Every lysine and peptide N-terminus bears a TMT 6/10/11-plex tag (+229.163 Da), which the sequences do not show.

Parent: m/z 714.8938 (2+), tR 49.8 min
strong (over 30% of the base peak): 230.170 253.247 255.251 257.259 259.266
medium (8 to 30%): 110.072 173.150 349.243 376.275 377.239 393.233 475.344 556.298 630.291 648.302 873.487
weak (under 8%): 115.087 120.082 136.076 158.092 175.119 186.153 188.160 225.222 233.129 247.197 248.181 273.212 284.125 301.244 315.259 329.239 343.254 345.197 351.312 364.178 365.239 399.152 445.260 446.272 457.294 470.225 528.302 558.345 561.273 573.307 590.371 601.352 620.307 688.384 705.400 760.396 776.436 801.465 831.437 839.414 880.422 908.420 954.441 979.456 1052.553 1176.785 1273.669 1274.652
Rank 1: no reliable match
Observed mass: 1427.773 Da

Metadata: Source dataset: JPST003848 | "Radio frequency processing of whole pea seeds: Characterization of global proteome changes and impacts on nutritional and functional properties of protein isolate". Organism: Lathyrus oleraceus subsp. oleraceus. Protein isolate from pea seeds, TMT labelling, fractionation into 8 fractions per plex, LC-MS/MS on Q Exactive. Protease for the digest: trypsin. MS instrument: Q Exactive.